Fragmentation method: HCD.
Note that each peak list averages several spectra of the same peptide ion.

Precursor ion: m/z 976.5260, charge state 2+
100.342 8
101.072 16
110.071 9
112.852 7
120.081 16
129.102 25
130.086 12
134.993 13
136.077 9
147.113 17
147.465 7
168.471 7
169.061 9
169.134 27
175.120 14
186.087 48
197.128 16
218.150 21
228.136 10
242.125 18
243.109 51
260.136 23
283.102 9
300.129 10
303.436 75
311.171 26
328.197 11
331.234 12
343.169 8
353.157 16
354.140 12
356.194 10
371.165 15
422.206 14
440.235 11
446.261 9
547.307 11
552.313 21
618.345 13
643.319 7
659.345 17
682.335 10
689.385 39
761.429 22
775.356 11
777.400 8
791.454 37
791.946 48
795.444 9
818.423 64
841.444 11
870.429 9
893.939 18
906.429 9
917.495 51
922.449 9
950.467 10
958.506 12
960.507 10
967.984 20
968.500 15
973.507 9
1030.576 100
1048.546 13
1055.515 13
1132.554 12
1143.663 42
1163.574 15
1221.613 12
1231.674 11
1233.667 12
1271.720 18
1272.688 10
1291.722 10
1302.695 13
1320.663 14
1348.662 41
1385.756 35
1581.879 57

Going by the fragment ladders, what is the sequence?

The precursor is at m/z 976.5260, its charge is 2+, and its neutral mass is 1951.037 Da.

y-ion ladder, read starting at the C-terminus, from H2O plus a proton (19.018):
y1 147.113: +128.095 = K
y2 218.150: +71.037 = A
y3 331.234: +113.084 = L/I
y4 446.261: +115.027 = D
y5 547.307: +101.046 = T
y6 618.345: +71.038 = A
y7 689.385: +71.040 = A
y8 818.423: +129.038 = E
y9 917.495: +99.072 = V
y10 1030.576: +113.081 = L/I
y11 1143.663: +113.087 = L/I
y12 1271.720: +128.057 = Q
y13 1385.756: +114.036 = N
y15 1581.879: +196.123 = a gap that fits P + V (order open)
From the last y ion to the intact peptide (MH+): 370.17 = a gap, not read here

b series from the N-terminal end, starting value H+ (1.007):
b2 186.087: +185.080 = a gap that fits A + N, or G + Q (order open)
b3 243.109: +57.022 = G
b4 371.165: +128.056 = Q

That gives {185.080}GQ{196.123}NQLLVEAATDLAK; these steps do not settle the rest. L = Leu or Ile.

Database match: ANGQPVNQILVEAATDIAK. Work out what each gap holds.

185.080: AN, 185.080 by calculation
196.123: PV, 196.121 by calculation
Whole peptide: calculated 1951.037 Da, measured 1951.037.

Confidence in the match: high
Peak annotations: imm(Q) 101.07 | y1-H2O 129.10 | y1-NH3 130.09 | y1 147.11 | b2-NH3 169.06 | internal-PV-CO 169.13 | b2 186.09 | internal-PV 197.13 | y2 218.15 | b3 243.11 | internal-NGQ 300.13 | internal-PVN 311.17 | y3 331.23 | a4 343.17 | b4-H2O 353.16 | b4-NH3 354.14 | internal-NQI 356.19 | b4 371.17 | y4 446.26 | y5 547.31 | internal-PVNQI 552.31 | y6 618.35 | y7 689.39 | y15(2+) 791.45 | y15(2+) 13C 791.95 | y8 818.42 | y9 917.50 | y10 1030.58 | y11 1143.66 | y12 1271.72 | y13 1385.76 | y15 1581.88